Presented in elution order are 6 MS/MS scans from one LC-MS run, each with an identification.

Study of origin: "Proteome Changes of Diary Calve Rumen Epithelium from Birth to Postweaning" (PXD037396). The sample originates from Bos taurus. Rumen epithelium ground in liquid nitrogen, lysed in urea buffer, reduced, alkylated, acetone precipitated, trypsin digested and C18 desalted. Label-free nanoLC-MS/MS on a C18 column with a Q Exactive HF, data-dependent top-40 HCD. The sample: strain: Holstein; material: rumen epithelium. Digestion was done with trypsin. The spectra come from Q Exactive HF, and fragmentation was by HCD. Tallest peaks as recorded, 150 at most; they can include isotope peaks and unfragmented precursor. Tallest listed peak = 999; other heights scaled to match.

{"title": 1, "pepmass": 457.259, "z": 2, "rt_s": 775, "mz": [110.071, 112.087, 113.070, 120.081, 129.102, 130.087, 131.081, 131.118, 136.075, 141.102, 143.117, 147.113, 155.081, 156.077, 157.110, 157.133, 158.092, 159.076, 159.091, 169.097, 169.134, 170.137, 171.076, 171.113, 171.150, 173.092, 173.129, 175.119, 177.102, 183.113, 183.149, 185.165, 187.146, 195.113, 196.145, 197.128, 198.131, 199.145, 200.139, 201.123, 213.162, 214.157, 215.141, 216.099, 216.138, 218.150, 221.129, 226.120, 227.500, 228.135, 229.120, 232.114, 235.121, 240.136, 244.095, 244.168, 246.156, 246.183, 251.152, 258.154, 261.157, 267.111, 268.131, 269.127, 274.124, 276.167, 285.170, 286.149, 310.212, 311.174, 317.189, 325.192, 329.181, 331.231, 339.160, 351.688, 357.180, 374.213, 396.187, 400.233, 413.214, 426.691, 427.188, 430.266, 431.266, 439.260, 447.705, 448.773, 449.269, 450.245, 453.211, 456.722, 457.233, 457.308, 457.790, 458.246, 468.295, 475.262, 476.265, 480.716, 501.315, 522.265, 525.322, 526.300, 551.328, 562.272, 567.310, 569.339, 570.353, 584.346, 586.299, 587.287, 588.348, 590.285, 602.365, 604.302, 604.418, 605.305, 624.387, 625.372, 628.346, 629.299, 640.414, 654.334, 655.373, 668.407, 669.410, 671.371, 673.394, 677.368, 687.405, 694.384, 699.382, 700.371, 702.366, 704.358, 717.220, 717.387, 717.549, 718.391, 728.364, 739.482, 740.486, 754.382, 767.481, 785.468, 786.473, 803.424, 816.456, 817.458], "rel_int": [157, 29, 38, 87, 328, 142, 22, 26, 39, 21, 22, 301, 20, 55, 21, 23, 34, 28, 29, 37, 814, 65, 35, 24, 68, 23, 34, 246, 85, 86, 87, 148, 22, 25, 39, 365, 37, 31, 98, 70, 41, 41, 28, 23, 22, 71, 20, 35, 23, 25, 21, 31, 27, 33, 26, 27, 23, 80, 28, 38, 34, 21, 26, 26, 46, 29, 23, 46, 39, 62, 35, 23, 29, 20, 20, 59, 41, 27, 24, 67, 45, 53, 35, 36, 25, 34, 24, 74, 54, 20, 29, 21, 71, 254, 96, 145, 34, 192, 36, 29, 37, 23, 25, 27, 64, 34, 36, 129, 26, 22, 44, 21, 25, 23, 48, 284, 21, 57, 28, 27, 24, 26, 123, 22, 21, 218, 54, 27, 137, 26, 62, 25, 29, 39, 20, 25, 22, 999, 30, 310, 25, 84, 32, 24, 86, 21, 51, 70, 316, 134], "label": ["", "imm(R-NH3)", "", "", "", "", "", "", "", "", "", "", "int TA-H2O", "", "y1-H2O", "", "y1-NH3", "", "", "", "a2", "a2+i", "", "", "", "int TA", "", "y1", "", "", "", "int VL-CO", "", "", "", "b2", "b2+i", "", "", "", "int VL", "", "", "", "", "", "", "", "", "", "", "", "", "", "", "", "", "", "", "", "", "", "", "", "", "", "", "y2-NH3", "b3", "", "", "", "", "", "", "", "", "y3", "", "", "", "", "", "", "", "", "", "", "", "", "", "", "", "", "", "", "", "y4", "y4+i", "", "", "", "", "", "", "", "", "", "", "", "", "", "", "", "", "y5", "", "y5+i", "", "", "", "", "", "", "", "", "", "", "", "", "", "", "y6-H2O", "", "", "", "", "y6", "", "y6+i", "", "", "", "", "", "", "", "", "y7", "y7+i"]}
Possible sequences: {"PVLETAQR": "99%"}

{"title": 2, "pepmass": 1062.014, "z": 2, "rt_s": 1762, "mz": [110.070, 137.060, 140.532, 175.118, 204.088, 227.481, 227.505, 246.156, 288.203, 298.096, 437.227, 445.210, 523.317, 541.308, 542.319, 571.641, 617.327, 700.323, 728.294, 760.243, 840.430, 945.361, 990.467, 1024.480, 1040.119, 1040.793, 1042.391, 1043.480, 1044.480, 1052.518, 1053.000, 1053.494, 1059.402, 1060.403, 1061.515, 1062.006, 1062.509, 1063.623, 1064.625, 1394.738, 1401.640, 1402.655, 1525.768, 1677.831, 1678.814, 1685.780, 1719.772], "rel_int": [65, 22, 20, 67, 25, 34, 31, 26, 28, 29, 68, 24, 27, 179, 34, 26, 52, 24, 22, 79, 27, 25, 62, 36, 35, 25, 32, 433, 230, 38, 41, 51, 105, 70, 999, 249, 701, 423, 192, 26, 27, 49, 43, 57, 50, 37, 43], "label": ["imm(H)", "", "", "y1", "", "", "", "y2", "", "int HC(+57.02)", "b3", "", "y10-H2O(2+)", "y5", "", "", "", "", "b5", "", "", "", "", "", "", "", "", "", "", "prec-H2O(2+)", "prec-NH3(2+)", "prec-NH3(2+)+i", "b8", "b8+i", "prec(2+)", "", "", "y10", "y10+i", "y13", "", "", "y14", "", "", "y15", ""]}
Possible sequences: {"WLHC(+57.02)MTDDPPTVKPPTAR picked at isotope +1": "90%"}

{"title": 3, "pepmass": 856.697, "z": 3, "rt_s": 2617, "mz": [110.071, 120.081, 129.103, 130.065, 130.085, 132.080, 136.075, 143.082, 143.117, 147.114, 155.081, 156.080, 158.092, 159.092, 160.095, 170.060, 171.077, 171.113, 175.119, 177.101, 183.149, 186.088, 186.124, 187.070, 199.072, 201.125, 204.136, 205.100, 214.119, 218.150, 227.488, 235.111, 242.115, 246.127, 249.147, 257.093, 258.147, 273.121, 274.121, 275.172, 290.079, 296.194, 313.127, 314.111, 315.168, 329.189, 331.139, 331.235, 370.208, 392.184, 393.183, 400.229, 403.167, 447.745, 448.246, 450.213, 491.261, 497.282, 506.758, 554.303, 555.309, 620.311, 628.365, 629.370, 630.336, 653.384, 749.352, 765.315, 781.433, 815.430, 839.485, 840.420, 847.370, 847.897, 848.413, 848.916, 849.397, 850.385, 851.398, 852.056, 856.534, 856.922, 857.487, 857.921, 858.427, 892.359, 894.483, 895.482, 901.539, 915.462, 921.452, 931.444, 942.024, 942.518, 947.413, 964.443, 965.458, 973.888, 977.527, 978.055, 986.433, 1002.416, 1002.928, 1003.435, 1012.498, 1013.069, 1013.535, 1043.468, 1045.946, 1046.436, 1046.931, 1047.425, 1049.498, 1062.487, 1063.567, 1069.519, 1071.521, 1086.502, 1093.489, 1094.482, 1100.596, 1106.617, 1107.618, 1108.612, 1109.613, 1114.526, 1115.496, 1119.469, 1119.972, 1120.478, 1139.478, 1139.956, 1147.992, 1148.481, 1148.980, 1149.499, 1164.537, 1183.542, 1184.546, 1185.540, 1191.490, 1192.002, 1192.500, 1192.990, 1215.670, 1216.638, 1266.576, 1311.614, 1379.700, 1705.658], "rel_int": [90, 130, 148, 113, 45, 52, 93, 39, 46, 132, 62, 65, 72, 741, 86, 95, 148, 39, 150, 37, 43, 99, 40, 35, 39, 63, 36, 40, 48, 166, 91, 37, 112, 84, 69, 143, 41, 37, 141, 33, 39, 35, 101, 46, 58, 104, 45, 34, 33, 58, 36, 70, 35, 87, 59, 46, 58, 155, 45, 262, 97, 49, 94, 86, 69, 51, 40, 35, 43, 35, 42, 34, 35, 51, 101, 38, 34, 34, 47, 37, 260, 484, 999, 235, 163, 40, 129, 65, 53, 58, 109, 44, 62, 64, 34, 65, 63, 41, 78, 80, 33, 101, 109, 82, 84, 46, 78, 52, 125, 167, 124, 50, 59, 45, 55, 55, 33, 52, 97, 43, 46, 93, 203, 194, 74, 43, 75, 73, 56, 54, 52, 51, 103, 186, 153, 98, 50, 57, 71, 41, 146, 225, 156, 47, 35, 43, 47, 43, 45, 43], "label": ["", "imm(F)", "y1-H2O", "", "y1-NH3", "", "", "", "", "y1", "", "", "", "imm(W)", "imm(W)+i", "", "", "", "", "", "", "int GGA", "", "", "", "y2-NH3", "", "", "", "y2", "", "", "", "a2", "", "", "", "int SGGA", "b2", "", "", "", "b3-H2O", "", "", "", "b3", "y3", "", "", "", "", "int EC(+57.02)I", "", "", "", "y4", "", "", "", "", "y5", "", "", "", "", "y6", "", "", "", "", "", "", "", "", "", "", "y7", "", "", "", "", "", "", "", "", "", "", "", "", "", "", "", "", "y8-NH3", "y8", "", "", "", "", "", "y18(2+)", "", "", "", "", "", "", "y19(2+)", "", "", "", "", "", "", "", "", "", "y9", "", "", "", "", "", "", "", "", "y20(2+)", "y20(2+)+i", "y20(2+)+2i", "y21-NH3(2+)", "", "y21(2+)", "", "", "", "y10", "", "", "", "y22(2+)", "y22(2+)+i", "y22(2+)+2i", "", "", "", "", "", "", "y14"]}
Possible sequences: {"WSGFSGGAIEC(+57.02)ETAENTEEC(+57.02)IAK + a sodium ion in place of a proton (+21.982 Da) (site open)": "90%"}

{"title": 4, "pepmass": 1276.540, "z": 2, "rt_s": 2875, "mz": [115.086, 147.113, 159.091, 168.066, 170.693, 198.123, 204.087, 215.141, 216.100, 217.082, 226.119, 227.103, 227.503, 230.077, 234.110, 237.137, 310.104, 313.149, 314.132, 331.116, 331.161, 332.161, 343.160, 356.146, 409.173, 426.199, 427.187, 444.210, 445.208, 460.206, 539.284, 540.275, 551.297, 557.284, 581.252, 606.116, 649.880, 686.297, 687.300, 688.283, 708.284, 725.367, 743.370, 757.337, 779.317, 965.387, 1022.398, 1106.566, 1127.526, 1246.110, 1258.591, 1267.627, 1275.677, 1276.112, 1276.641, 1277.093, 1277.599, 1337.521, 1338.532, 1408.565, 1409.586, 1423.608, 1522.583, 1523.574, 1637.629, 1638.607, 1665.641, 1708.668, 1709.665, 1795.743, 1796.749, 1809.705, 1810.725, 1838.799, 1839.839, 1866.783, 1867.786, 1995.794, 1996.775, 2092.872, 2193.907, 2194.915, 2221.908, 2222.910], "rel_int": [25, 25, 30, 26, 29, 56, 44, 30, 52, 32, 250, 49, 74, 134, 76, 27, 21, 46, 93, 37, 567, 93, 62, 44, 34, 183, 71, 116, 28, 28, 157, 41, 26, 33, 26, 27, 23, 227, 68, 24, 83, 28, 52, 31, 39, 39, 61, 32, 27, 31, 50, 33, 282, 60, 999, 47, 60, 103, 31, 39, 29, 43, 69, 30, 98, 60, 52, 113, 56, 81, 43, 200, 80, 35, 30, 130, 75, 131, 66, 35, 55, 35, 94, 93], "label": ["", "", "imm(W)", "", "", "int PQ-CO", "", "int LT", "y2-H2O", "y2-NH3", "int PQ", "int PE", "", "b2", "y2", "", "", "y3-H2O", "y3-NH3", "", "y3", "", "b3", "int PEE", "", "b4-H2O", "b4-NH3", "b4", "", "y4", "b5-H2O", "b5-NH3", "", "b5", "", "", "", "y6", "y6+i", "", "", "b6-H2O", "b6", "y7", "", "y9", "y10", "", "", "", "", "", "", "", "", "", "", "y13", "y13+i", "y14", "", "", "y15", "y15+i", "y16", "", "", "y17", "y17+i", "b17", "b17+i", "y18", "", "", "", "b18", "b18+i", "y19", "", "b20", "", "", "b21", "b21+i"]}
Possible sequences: {"DNLTLWTADNAGEEGGEAPEEPQS with a sodium ion in place of a proton (+21.982 Da); the site is not settled": "90%"}

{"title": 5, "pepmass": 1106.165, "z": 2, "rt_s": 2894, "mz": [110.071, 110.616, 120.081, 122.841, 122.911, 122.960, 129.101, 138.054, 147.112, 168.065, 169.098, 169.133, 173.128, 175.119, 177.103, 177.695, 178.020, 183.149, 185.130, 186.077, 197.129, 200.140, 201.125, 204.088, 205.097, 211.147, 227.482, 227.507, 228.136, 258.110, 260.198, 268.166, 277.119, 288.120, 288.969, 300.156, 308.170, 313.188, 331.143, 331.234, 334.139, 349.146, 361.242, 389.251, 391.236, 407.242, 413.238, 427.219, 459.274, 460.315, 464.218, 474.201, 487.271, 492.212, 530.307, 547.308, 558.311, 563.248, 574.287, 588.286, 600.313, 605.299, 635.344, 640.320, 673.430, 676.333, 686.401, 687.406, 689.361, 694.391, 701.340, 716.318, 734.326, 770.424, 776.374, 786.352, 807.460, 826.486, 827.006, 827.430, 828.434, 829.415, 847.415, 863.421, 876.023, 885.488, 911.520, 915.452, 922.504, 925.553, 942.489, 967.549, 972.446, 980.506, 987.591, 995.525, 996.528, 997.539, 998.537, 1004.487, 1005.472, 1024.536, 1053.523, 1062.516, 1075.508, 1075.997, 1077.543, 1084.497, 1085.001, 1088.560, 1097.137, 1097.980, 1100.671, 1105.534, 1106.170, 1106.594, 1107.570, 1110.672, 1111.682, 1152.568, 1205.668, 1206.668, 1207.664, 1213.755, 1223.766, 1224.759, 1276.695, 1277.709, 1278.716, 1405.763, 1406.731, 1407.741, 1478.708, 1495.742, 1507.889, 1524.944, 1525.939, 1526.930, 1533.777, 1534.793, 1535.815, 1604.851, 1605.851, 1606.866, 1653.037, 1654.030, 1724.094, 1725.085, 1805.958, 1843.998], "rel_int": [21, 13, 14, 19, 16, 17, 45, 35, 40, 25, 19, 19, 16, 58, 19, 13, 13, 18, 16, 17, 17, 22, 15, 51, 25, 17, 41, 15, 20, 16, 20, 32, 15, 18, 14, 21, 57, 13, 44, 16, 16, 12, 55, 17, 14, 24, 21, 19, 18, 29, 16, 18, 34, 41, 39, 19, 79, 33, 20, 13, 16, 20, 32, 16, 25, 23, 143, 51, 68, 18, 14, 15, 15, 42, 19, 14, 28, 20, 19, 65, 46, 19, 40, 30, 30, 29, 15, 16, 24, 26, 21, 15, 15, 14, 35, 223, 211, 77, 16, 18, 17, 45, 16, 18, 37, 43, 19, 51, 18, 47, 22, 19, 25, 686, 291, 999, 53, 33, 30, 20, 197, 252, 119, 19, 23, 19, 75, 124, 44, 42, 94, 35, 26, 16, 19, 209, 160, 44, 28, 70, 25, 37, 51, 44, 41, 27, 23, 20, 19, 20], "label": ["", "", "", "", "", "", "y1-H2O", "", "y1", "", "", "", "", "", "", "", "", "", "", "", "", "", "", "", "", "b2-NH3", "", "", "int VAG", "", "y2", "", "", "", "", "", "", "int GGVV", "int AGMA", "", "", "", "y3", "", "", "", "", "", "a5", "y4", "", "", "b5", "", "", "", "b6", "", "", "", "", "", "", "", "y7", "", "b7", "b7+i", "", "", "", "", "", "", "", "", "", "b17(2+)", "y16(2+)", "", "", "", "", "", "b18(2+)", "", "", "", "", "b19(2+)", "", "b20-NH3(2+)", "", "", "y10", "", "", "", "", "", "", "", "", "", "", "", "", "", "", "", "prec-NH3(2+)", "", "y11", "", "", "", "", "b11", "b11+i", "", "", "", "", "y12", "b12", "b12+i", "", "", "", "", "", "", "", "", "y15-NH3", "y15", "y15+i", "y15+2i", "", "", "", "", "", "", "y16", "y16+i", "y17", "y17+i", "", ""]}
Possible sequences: {"KVAGMAKPTLIISLNGGVVTIK picked at isotope +1": "99%"}

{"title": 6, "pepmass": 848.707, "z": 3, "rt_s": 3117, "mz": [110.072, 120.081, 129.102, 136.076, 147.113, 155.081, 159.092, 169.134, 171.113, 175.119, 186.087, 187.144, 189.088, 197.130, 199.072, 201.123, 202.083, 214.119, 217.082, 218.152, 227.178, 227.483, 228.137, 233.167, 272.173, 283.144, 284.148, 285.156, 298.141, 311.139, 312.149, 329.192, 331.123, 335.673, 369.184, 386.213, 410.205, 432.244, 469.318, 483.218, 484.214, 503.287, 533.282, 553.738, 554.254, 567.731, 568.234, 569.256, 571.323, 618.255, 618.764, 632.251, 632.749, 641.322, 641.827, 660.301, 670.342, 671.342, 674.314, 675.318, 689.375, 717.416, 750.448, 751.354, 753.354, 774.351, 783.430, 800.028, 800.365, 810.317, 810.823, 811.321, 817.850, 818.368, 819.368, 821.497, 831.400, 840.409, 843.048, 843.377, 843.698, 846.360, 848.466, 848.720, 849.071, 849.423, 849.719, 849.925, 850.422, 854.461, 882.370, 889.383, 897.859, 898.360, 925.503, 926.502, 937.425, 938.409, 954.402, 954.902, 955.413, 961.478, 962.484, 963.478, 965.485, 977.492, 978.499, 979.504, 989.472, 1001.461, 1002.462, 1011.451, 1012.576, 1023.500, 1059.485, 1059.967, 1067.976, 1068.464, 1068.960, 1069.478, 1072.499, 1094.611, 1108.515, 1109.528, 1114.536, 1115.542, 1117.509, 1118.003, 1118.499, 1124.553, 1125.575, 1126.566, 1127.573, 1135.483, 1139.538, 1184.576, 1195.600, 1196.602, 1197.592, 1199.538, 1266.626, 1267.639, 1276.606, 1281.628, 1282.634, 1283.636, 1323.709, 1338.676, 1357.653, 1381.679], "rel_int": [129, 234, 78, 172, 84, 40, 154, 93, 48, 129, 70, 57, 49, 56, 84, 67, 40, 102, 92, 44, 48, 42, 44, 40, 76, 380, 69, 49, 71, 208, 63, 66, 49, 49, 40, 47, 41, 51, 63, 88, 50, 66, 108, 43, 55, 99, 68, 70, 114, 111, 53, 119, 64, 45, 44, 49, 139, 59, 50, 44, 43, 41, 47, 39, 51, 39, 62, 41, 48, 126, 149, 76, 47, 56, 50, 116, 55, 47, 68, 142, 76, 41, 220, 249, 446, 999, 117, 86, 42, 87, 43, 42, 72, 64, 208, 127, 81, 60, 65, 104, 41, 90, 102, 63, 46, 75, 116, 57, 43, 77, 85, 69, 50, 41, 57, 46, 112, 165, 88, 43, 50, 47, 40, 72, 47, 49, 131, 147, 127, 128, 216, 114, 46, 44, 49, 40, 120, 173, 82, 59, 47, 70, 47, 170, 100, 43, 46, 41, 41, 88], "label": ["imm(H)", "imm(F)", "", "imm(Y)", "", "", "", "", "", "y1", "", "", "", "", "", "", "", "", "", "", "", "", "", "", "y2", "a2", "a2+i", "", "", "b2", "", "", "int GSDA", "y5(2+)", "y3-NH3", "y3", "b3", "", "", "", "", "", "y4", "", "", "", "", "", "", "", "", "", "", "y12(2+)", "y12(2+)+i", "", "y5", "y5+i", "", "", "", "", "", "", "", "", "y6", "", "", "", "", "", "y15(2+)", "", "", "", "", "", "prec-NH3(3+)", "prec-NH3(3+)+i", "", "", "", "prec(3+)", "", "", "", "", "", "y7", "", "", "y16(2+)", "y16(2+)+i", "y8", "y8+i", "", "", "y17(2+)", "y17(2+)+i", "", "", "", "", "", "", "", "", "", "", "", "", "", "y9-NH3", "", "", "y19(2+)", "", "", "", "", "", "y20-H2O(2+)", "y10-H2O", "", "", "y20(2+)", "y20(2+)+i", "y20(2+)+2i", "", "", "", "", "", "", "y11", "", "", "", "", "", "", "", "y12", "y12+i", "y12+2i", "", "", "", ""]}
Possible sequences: {"FYVNLLC(+57.02)GEEPGSDAALHFNPR + a calcium ion in place of two protons (+37.947 Da) (site open)": "90%"}